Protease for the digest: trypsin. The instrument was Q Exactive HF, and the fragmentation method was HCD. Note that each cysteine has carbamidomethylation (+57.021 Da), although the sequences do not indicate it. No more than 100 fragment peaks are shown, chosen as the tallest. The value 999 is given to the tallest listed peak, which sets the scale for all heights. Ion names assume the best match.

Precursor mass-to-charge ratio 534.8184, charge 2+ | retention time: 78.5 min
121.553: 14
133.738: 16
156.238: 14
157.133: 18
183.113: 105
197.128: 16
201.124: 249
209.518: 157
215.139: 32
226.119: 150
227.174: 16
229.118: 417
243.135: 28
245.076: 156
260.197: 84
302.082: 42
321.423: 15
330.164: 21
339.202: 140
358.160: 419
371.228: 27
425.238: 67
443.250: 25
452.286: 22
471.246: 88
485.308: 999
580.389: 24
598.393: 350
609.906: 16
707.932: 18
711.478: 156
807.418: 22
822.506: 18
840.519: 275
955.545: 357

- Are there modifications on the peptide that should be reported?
  No, none to report.

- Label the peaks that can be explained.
  201.124 a(2)
215.139 int(EI-CO)
226.119 int(PQ)
227.174 int(IL)
229.118 b(2)
243.135 int(EI)
245.076 int(DE)
260.197 y(2)
330.164 a(3)
339.202 int(LPQ)
358.160 b(3)
371.228 y(3)-NH3
443.250 a(4)
452.286 int(ILPQ)
471.246 b(4)
485.308 y(4)
598.393 y(5)
711.478 y(6)
822.506 y(7)-H2O
840.519 y(7)
955.545 y(8)

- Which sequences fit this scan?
  IDEILPQIK (prob. 0.99)

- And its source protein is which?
  Imidazolonepropionase (hutI, A0A3S6QR27, Liquorilactobacillus hordei), residues 207 to 215 (not unique: other genes encoding it, 1).

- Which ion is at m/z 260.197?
  m/z 260.197 corresponds to y(2), i.e. the last 2 residues (IK), charge 1+.

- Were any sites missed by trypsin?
  Zero.

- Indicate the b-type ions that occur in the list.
  b2, b3 and b4.